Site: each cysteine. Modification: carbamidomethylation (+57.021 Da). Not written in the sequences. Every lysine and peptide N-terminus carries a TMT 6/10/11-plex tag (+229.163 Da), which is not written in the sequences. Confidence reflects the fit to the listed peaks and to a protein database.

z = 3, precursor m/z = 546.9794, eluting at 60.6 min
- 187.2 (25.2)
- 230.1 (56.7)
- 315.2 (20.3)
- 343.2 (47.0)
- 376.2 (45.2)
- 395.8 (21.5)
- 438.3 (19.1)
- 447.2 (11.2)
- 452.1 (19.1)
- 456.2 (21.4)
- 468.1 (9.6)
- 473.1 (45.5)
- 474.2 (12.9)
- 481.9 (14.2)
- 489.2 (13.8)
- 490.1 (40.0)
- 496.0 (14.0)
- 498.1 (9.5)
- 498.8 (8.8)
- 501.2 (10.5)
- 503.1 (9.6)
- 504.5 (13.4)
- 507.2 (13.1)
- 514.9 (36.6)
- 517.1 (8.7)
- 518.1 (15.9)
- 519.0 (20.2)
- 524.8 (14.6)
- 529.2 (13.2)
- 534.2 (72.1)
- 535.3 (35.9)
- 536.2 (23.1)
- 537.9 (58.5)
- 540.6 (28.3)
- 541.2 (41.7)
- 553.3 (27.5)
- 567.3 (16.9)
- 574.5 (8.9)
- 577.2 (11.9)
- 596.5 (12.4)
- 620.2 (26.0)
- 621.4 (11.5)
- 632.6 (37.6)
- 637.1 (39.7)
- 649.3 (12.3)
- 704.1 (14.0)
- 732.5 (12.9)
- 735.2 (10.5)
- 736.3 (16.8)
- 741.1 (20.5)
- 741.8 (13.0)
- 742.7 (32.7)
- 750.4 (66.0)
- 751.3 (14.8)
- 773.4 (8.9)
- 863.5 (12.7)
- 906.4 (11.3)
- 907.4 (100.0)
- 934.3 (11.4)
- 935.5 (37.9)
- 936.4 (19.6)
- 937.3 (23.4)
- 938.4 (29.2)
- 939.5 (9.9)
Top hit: REFQLSDSAK (prob. 99%)
Modifications: only the fixed ones
Chemical formula: C66[13C]8H121N17[15N]2O22
Precursor error: +1.3 ppm
Explained intensity: 21%
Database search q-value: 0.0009
Stretches of unproven order: R1-F3
Interpreted peaks: 376.2 -> y1 | 395.8 -> b4^2+ | 447.2 -> y2 | 489.2 -> y7^2+ | 496.0 -> b6^2+ | 534.2 -> y3 | 541.2 -> precursor-H2O^3+ | 553.3 -> b7^2+ | 632.6 -> b9^2+ | 649.3 -> y4 | 736.3 -> y5 | 773.4 -> b4-NH3

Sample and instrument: Species in the dataset: Homo sapiens and Mus musculus. Experimental condition: material: hippocampus; tmt channels: Ubqln2 knockout and wild type littermates mixed; method: TMT10-plex SPS-MS3, Orbitrap Fusion; fraction: 6. Proteins were subjected to digestion with trypsin. Dissociation method: CID. The fragment scans are low resolution (about ±0.5 m/z).